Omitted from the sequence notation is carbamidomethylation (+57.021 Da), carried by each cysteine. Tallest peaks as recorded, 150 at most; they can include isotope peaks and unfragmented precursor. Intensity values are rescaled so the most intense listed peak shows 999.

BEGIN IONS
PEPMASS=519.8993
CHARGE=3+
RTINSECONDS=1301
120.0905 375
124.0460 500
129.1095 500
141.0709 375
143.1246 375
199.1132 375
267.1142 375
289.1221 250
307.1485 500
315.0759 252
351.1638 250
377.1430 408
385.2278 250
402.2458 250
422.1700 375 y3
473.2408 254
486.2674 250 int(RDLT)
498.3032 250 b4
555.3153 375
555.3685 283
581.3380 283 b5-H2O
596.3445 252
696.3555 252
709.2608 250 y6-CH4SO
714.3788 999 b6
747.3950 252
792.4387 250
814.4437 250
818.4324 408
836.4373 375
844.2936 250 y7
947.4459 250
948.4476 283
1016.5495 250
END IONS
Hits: {"LRDLTDAGM[Oxidation]M[Oxidation]DCK": "strong, 90%"}
Modified residues: oxidation on M9 and oxidation on M10
Mass error: +8.2 ppm
Share of listed intensity explained: 23%
Cleavages seen: 3 of 12
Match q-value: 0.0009
Species: Helicobacter pylori
Measured neutral mass: 1556.676 Da
Order not fixed by the main ion series: L1-L4, T5-D6, A7-M10, D11-K13

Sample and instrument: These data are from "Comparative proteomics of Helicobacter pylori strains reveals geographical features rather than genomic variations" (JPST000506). Experimental condition: organism: Helicobacter pylori. Proteolysis was carried out with trypsin.